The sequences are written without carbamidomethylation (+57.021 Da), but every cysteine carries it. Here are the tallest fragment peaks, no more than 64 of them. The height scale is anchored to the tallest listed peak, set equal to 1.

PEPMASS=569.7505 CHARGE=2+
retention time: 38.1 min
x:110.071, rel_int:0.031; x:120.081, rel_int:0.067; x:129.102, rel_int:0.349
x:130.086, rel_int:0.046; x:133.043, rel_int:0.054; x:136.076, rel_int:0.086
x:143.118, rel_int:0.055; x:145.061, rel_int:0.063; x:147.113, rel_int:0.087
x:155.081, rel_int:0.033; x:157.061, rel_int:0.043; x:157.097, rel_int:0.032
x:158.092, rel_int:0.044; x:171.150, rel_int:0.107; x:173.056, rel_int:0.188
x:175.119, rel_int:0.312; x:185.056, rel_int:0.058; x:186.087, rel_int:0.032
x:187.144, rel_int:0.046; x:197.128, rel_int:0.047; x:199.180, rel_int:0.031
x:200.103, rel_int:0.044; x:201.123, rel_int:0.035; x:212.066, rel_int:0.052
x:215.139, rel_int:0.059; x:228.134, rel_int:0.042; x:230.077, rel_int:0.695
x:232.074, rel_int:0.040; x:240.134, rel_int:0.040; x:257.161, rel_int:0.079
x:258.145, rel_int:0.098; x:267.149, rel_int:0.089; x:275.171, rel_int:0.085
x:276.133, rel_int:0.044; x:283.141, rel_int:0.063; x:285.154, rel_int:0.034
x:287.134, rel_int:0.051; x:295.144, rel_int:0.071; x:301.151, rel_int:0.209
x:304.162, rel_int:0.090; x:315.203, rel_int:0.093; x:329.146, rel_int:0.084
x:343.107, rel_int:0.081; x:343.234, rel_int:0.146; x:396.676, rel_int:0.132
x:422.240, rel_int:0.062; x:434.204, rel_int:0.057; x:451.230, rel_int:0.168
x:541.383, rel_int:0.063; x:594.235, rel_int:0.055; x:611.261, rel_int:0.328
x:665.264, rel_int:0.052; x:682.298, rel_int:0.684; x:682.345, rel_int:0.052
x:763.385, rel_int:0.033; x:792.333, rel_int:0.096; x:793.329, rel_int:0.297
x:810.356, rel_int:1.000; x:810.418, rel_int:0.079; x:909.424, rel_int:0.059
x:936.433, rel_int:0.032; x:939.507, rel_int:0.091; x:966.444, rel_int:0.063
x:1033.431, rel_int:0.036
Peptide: DGGVQACFER 99%
Elemental formula: C46H71N15O17S | Theoretical neutral mass: 1137.4873 Da | Precursor error: -0.8 ppm | Share of listed intensity explained: 70% | Bonds covered: 8 of 9 | Species: Homo sapiens | Measured neutral mass: 1137.486 Da | Residues the ladder does not order: D1-G2
Interpreted peaks:
mz,ion
120.081,F immonium
129.102,internal-GV-CO
133.043,C(cam) immonium
145.061,a2
157.097,internal-GV
158.092,y1-NH3
173.056,b2
175.119,y1
200.103,internal-QA
212.066,b3-H2O
228.134,internal-VQ
230.077,b3
232.074,internal-AC
285.154,internal-GVQ
287.134,y2-NH3
301.151,a4
304.162,y2
329.146,b4
396.676,y6-H2O 2+
434.204,y3-NH3
451.230,y3
594.235,y4-NH3
611.261,y4
682.298,y5
793.329,y6-NH3
810.356,y6
909.424,y7
966.444,y8

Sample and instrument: The sample originates from Homo sapiens. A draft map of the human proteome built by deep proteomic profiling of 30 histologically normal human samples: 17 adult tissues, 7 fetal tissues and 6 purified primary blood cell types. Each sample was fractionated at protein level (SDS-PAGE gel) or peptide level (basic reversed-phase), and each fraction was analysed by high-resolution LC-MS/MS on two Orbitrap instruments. The sample: clinical group: histologically normal; time: adult; material: retina; extract: SDS-PAGE gel protein fractionation; method: gel fractionation, LTQ Orbitrap Elite; fraction: 16. Protease used: trypsin. The technique used to fragment the peptides was HCD.